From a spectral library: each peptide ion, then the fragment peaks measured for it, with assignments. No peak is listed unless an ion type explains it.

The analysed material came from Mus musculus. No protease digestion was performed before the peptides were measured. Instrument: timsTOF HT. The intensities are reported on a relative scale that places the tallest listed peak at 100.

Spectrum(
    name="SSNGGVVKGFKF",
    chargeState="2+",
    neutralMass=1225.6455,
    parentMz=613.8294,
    moz=[277.150, 289.114, 294.180, 313.184, 385.145, 441.253, 467.234, 485.205, 498.270, 522.778, 531.288, 570.324, 605.319, 626.367, 725.438, 824.516, 881.524, 938.543],
    intensity=[33, 29, 30, 34, 94, 21, 29, 55, 76, 22, 50, 29, 66, 56, 100, 23, 93, 36],
    annotation=["y2-NH3", "b3", "y2", "internal-GGVV", "b5-H2O", "y3", "b10++", "b6-NH3", "y4", "b11-NH3++", "b11++", "y11++", "p-NH3++", "y5", "y6", "y7", "y8", "y9"]
)
Posterior probability: 0.99

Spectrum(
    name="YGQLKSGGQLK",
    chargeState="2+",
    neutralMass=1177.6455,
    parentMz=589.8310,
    moz=[260.195, 299.169, 321.153, 331.144, 332.126, 349.152, 371.228, 406.750, 415.756, 434.239, 445.272, 460.235, 462.236, 470.784, 471.274, 479.786, 499.788, 502.298, 508.300, 571.322, 572.301, 572.313, 580.826, 581.316, 677.359, 700.401, 717.427, 791.392, 830.508, 919.466, 958.555, 998.561, 1032.542],
    intensity=[20, 8, 15, 4, 4, 68, 3, 4, 4, 13, 5, 7, 31, 41, 10, 31, 13, 38, 99, 43, 9, 13, 4, 42, 4, 7, 100, 6, 58, 30, 3, 3, 4],
    annotation=["y2", "internal-GQL", "a3", "b3-H2O", "b3-NH3", "b3", "y3-NH3", "y8-H2O++", "y8++", "a4", "y4", "b9++", "b4", "y9-H2O++", "y9-NH3++", "y9++", "y10-NH3++", "y5", "y10++", "y6-H2O", "y6-NH3", "b5-H2O", "p-H2O++", "p-NH3++", "b6", "y7-NH3", "y7", "b8", "y8", "b9", "y9", "y10-NH3", "b10"]
)
Posterior probability: 0.99